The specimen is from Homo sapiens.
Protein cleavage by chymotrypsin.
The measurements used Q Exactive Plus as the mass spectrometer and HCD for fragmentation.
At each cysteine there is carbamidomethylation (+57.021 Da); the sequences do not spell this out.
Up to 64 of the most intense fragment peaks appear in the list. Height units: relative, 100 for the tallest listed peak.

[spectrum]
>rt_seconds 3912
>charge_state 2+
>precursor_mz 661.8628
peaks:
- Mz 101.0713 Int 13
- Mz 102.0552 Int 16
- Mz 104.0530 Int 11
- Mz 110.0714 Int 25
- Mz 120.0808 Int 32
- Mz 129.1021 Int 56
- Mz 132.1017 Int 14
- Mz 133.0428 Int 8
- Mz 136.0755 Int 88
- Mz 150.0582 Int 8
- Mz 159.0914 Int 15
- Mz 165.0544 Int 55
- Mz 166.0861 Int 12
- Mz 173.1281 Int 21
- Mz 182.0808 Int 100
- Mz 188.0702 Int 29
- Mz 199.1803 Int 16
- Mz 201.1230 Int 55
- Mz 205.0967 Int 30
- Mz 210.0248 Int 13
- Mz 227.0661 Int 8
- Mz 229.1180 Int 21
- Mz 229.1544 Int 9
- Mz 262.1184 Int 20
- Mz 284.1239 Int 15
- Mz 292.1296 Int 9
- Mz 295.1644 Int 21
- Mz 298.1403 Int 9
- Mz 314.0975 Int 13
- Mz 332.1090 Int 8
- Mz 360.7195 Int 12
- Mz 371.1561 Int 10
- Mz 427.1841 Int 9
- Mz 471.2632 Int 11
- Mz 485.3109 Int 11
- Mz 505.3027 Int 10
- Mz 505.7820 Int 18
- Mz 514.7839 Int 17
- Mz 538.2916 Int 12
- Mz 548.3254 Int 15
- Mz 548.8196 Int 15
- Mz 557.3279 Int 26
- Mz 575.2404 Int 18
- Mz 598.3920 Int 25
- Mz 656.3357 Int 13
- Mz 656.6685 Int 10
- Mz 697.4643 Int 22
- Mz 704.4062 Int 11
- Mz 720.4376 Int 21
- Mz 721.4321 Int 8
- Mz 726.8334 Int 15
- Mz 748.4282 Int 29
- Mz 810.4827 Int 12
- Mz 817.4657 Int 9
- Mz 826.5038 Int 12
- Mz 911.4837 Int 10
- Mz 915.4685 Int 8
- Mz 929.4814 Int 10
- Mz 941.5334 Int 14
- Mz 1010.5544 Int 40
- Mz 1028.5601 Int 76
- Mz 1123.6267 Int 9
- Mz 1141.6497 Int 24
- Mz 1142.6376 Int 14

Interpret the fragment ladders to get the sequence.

The precursor appears at m/z 661.8628 with charge 2+; its neutral mass is 1321.711 Da.

The b ions, taken from the N-terminus, build up from a proton (1.007):
b ion 485.3109: +484.3036 = a gap, not read here
b ion 598.3920: +113.0811 = L/I
b ion 697.4643: +99.0723 = V
b ion 826.5038: +129.0395 = E
b ion 941.5334: +115.0296 = D
b ion 1028.5601: +87.0267 = S
b ion 1141.6497: +113.0896 = L/I
Beyond the last b ion, up to the whole peptide (MH+, less water): 163.06 = Y

Reading, N- to C-terminus: {484.3036}LVEDSLY (unresolved stretches are given as masses). L is written for L/I.

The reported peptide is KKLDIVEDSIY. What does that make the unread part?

484.3036 = KKLD (calculated 484.301)
Peptide mass: 1321.713 Da (calculated).

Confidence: 0.99
Fragment matches: 182.0808 -> y1; 136.0755 -> immonium Y; 1028.5601 -> b9; 1010.5544 -> b9-H2O; 598.3920 -> b5; 1141.6497 -> b10; 697.4643 -> b6; 295.1644 -> y2; 505.7820 -> b9-H2O++; 514.7839 -> b9++; 102.0552 -> immonium E; 941.5334 -> b8; 314.0975 -> int EDS-H2O; 826.5038 -> b7; 471.2632 -> b8++; 485.3109 -> b4; 1123.6267 -> b10-H2O; 332.1090 -> int EDS